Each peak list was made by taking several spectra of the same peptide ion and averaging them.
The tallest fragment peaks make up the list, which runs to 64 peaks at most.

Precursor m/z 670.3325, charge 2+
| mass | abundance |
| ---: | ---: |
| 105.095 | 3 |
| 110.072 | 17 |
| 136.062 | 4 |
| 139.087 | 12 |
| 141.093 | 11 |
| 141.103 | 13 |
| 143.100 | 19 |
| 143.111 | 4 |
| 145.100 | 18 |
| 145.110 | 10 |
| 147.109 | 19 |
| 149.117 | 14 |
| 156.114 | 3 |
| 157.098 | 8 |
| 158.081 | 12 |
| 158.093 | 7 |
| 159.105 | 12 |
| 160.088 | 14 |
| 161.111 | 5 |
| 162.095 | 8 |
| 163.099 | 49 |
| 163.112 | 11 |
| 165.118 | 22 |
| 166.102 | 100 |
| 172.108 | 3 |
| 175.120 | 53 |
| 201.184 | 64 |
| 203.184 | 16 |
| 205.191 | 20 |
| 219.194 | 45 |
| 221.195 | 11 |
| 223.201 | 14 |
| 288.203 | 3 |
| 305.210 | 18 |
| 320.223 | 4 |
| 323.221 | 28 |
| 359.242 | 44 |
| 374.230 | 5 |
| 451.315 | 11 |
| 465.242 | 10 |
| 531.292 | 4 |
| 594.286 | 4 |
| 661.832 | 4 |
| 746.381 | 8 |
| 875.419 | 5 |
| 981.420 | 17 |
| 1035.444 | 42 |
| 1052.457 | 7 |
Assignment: [iTRAQ8plex]-C[Carbamidomethyl]ETNGDAIR
Probability: 99%
Elemental formula: C46[13C]7H90N17[15N]O20S
Calculated mass: 1338.6505 Da
Taxon: Escherichia coli
Order not fixed by the main ion series: T3-N4, G5-D6
Marked peaks:
m/z 158.09: y1-NH3
m/z 175.12: y1
m/z 288.20: y2
m/z 305.21: whole tag
m/z 359.24: y3
m/z 465.24: b1
m/z 531.29: y5
m/z 594.29: b2
m/z 661.83: precursor-NH3^2+
m/z 746.38: y7
m/z 875.42: y8
m/z 981.42: b6
m/z 1035.44: b7-NH3
m/z 1052.46: b7

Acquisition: The biological source of the sample is Escherichia coli. Fragmentation used: HCD.